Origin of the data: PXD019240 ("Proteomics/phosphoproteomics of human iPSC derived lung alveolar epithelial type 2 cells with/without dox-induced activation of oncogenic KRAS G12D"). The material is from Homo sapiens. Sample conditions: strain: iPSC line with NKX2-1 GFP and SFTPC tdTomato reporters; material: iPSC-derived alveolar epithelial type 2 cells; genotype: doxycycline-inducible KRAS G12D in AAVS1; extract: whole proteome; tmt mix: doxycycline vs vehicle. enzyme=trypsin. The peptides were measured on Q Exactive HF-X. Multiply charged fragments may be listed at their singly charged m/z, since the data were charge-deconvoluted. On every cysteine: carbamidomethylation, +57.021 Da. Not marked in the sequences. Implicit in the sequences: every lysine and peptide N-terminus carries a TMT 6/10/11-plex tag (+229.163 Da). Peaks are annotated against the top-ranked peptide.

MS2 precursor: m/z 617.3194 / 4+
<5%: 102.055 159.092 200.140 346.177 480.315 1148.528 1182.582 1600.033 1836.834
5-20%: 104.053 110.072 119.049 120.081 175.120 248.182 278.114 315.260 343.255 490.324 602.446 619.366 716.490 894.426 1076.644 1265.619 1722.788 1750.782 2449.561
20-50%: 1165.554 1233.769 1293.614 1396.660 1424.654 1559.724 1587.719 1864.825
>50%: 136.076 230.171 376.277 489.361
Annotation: 102.055 (Imm-E) | 104.053 (Imm-M) | 120.081 (Imm-F) | 136.076 (Imm-Y) | 230.171 (tag ion) | 278.114 (internal YN) | 315.260 (a1) | 343.255 (b1) | 376.277 (y1) | 489.361 (y2) | 490.324 (b2) | 602.446 (y3) | 619.366 (b3) | 716.490 (y4) | 894.426 (b5) | 1148.528 (b7-NH3) | 1165.554 (b7) | 1265.619 (a8) | 1293.614 (b8) | 1396.660 (a9) | 1424.654 (b9) | 1559.724 (a10) | 1587.719 (b10) | 1722.788 (a11) | 1750.782 (b11) | 1836.834 (a12) | 1864.825 (b12)
Hits:
1) LFECDRDQMYYNLLK | almost certain
PTMs: only the fixed ones; Precursor error: -0.2 ppm; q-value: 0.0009; Protein match: Leucine-rich PPR motif-containing protein, mitochondrial (LRPPRC, P42704); Residues: 949-963; Organism: Homo sapiens; Neutral mass: 2465.248 Da